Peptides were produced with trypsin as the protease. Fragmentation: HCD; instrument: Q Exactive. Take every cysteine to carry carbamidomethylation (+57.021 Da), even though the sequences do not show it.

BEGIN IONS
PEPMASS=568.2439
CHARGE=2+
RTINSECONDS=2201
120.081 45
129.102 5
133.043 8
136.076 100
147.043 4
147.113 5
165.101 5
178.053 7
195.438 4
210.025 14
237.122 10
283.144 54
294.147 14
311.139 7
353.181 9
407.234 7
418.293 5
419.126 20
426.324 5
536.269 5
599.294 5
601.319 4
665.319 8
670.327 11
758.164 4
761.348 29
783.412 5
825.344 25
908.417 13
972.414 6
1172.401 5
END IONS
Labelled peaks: 147.11 [y1] | 294.15 [y2] | 407.23 [y3] | 536.27 [y4] | 665.32 [y5] | 825.34 [y6] | 972.41 [y7] | 311.14 [b2] | 129.10 [y1-H2O] | 601.32 [y5-CH4SO] | 761.35 [y6-CH4SO] | 908.42 [y7-CH4SO] | 283.14 [a2] | 419.13 [int CEE] | 120.08 [immonium F] | 133.04 [immonium C(cam)] | 136.08 [immonium Y]
Match: YFCEEIM(+15.99)K
Certainty: confident
Modifications: oxidation on M7
Formula: C50H74N10O16S2
Mass error: +0.6 ppm
Backbone bonds with an ion: 7 of 7